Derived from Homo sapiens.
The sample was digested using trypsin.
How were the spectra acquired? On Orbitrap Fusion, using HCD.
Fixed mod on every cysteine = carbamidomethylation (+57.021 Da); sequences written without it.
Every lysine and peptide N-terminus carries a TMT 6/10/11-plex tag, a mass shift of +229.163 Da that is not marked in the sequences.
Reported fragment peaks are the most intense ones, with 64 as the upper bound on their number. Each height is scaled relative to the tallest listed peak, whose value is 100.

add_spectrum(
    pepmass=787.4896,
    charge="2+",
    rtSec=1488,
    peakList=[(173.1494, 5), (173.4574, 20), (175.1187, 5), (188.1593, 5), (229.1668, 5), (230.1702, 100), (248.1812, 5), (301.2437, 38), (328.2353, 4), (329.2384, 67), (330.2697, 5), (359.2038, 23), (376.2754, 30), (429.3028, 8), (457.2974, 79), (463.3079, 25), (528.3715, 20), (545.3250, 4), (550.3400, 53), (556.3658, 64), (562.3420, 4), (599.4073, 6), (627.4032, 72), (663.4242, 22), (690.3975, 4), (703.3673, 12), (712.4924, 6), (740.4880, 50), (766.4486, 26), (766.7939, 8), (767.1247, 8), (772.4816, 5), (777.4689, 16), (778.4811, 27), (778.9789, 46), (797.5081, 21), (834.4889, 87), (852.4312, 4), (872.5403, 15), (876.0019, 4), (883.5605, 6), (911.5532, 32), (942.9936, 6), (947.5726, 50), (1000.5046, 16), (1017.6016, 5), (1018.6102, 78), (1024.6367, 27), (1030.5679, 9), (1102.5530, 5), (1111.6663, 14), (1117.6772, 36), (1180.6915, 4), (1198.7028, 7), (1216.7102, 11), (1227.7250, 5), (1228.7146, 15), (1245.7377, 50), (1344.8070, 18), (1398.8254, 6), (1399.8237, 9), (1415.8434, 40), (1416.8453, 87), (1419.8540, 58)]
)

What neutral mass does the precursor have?
The neutral mass is 1572.965 Da, from (m/z − 1.00728) × 2.

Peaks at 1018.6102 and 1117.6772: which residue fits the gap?
Difference 99.0670, in line with valine (V) (residue mass 99.0684).

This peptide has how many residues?
A total of 11 residues.

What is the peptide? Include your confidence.
VQVALGNISSK, confident, 99%

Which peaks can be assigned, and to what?
376.2754 → y1 +K
463.3079 → y2 +S
550.3400 → y3 +S
663.4242 → y4 +I
777.4689 → y5 +N
834.4889 → y6 +G
947.5726 → y7 +L
1018.6102 → y8 +A
1117.6772 → y9 +V
1245.7377 → y10 +Q
329.2384 → b1 +V
457.2974 → b2 +Q
556.3658 → b3 +V
627.4032 → b4 +A
740.4880 → b5 +L
797.5081 → b6 +G
911.5532 → b7 +N
1024.6367 → b8 +I
1111.6663 → b9 +S
1198.7028 → b10 +S
1227.7250 → y10-H2O
1228.7146 → y10-NH3
1180.6915 → b10-H2O
301.2437 → a1
429.3028 → a2
528.3715 → a3
599.4073 → a4
712.4924 → a5
883.5605 → a7
778.4811 → p-H2O²⁺
778.9789 → p-NH3²⁺
230.1702 → whole tag

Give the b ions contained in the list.
b1, b2, b3, b4, b5, b6, b7, b8, b9 and b10.

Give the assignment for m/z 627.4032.
Peak m/z 627.4032 -> b4: the first 4 residues (VQVA), charge 1+.